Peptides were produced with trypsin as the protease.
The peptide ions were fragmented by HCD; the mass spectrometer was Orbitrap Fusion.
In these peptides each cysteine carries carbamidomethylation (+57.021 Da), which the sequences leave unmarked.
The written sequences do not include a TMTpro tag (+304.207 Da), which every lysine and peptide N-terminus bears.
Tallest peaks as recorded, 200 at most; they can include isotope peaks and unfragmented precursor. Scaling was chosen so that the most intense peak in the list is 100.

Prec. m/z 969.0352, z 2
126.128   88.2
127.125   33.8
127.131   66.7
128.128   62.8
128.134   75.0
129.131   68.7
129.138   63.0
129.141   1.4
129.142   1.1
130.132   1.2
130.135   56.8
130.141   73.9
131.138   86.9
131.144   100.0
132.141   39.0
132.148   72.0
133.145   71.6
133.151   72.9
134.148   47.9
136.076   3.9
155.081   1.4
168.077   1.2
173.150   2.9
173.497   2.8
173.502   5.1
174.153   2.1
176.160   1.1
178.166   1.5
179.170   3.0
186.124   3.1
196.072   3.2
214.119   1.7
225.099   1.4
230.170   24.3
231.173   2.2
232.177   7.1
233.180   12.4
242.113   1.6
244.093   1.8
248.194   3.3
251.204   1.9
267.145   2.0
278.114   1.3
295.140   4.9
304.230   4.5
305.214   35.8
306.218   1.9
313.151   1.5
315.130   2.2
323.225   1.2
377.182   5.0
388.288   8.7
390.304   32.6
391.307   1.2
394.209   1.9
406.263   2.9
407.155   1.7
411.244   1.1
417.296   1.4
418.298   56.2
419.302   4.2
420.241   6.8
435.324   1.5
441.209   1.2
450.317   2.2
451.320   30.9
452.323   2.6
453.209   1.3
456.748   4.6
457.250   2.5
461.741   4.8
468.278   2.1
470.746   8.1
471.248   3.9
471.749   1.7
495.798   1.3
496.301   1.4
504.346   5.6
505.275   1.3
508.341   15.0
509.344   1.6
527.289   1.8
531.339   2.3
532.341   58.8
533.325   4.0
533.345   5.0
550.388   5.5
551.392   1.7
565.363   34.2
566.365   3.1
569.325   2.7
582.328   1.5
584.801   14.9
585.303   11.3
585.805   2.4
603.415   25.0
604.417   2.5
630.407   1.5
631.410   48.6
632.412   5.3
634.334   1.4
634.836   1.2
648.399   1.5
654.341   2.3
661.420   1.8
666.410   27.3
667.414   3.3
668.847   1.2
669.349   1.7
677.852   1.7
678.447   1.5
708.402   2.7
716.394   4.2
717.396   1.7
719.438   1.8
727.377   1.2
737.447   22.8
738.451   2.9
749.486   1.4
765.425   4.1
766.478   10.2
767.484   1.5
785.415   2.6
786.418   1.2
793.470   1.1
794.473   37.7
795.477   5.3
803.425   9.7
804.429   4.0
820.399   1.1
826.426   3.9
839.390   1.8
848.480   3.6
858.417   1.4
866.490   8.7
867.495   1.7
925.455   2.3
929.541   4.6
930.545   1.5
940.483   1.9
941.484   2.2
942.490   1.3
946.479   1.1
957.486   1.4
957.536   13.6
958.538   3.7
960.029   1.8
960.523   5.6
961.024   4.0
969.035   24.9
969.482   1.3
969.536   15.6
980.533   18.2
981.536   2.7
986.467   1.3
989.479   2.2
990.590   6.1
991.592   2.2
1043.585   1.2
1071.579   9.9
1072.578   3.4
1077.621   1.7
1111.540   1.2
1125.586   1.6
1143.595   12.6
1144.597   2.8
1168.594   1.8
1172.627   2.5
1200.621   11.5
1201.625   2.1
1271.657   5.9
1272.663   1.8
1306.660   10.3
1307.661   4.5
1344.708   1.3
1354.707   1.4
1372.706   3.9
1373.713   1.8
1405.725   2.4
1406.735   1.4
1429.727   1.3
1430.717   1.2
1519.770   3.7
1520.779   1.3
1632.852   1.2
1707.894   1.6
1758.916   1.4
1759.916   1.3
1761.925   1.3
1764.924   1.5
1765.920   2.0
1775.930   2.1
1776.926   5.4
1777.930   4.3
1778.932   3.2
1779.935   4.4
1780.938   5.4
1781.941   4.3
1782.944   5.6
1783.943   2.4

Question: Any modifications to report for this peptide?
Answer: No modifications to list.

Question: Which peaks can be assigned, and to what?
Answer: 131.144 [tag reporter], 126.128 [tag reporter], 131.138 [tag reporter], 128.134 [tag reporter], 130.141 [tag reporter], 133.151 [tag reporter], 132.148 [tag reporter], 133.145 [tag reporter], 129.131 [tag reporter], 127.131 [tag reporter], 129.138 [tag reporter], 128.128 [tag reporter], 532.341 [b2], 130.135 [tag reporter], 418.298 [b1], 631.410 [b3], 134.148 [tag reporter], 132.141 [tag reporter], 794.473 [b4], 305.214 [cleaved tag], 565.363 [y3], 127.125 [tag reporter], 390.304 [a1], 451.320 [y1], 666.410 [y4], 603.415 [a3], 969.035 [parent²⁺], 737.447 [y5], 980.533 [y7], 969.536 [parent²⁺ M+1], 508.341 [y2], 957.536 [b5], 1143.595 [y8], 1200.621 [b7], 1306.660 [y9], 766.478 [a4], 1071.579 [b6], 866.490 [y6], 1271.657 [b8], 504.346 [a2], 960.523 [parent-NH3²⁺], 795.477 [b4 M+1], 632.412 [b3 M+1], 533.345 [b2 M+1], 377.182 [int. NVY], 929.541 [a5], 1307.661 [y9 M+1], 419.302 [b1 M+1], 961.024 [parent-NH3²⁺ M+1], 1372.706 [b9], 136.076 [Y immonium], 958.538 [b5 M+1], 1519.770 [y11], 848.480 [y6-H2O], 1072.578 [b6 M+1], 667.414 [y4 M+1], 186.124 [int. NV-CO], 566.365 [y3 M+1], 738.451 [y5 M+1], 1144.597 [y8 M+1], 981.536 [y7 M+1], 452.323 [y1 M+1], 604.417 [a3 M+1], 1172.627 [a7], 1405.725 [y10], 315.130 [int. NEA], 1201.625 [b7 M+1], 306.218 [cleaved tag M+1], 244.093 [int. NE], 1272.663 [b8 M+1], 1373.713 [b9 M+1], 960.029 [parent-H2O²⁺], 719.438 [y5-H2O], 407.155 [int. YNE], 214.119 [int. NV], 867.495 [y6 M+1], 509.344 [y2 M+1], 1125.586 [y8-H2O], 648.399 [y4-H2O], 930.545 [a5 M+1], 767.484 [a4 M+1], 129.141 [tag reporter], 1354.707 [b9-H2O], 1406.735 [y10 M+1], 1520.779 [y11 M+1], 278.114 [int. YN], 1344.708 [a9], 1429.727 [b10], 130.132 [tag reporter], 391.307 [a1 M+1], 1043.585 [a6], 129.142 [tag reporter]

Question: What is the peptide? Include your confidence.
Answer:
* INVYYNEATGGK | confident, 99%

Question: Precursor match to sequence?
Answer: Since the calculated m/z is 969.0348, the error works out to +0.4 ppm.

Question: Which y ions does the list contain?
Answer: y1, y2, y3, y4, y5, y6, y7, y8, y9, y10 and y11.

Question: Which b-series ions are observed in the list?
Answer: b1, b2, b3, b4, b5, b6, b7, b8, b9 and b10.

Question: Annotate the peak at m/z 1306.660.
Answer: Assignment for m/z 1306.660: y9, i.e. the last 9 residues (YYNEATGGK), charge 1+.